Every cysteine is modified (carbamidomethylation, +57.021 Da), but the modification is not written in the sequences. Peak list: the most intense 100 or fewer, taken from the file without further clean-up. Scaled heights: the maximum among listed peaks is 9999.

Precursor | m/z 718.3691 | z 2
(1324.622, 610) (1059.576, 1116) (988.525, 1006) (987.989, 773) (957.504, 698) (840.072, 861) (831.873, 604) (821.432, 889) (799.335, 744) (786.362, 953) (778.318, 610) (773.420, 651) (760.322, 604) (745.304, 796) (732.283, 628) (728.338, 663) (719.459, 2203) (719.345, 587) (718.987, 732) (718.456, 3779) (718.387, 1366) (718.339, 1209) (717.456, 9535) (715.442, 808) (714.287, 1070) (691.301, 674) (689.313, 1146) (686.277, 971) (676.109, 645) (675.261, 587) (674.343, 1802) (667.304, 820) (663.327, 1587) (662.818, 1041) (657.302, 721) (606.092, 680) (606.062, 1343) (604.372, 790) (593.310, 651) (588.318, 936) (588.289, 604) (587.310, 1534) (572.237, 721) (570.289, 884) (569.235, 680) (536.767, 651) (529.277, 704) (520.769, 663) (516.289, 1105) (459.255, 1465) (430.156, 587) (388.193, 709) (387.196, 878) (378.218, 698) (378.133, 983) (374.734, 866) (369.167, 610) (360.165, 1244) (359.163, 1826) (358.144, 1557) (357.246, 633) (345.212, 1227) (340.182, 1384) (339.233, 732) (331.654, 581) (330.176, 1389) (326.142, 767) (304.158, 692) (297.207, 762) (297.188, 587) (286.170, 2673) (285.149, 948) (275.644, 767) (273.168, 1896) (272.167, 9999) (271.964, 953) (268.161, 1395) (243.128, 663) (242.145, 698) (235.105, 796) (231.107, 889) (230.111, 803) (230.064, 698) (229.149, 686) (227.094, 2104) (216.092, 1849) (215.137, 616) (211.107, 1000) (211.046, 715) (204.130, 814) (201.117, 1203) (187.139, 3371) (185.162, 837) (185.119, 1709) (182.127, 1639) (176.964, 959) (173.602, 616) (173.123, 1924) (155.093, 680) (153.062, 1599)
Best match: unknown
Observed mass: 1434.724 Da

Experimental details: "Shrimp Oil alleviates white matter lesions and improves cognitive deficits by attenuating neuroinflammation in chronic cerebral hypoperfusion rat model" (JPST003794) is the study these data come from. The study tests whether shrimp oil, a shrimp by-product rich in astaxanthin and n-3 polyunsaturated fatty acids, reduces white matter lesions, neuroinflammation and cognitive deficits in a rat model of chronic cerebral hypoperfusion. Rat brain proteomes from groups coded S, V, P, R and three dose groups (0.25A, 0.5A, 1A) were analysed by shotgun proteomics, some with repeat injections. Conditions of this sample: organism: Rattus norvegicus; material: brain; group: 0.5A. Protease used: trypsin.